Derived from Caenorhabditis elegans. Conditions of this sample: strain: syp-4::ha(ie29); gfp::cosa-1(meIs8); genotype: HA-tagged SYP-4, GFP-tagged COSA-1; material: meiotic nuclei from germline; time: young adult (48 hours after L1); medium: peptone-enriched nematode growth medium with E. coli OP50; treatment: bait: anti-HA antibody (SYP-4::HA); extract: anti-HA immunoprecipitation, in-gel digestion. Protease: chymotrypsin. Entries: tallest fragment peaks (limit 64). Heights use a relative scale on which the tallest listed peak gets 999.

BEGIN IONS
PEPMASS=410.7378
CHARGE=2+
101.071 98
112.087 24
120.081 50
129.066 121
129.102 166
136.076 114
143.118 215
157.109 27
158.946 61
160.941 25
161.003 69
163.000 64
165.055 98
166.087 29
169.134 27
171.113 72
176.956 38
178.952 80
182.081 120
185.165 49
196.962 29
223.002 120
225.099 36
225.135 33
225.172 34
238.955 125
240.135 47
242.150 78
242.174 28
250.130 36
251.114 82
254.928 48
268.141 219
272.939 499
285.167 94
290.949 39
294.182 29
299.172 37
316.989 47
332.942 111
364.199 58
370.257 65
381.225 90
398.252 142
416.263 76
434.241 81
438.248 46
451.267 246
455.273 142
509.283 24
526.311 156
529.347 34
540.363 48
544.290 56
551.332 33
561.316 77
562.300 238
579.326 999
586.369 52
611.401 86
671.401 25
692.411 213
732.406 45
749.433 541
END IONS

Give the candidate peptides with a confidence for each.
AGLQRLY
Certainty: secure, 99%
Next best: none close

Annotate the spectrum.
101.071 is a2 | 112.087 is imm R-NH3 | 129.066 is b2 | 136.076 is imm Y | 143.118 is int(GL-CO) | 171.113 is int(GL) | 182.081 is y1 | 242.150 is b3 | 285.167 is int(QR) | 299.172 is int(GLQ) | 398.252 is int(LQR) | 434.241 is y3-NH3 | 451.267 is y3 | 455.273 is int(GLQR) | 509.283 is b5-NH3 | 526.311 is b5 | 561.316 is y4-H2O | 562.300 is y4-NH3 | 579.326 is y4 | 692.411 is y5 | 732.406 is y6-NH3 | 749.433 is y6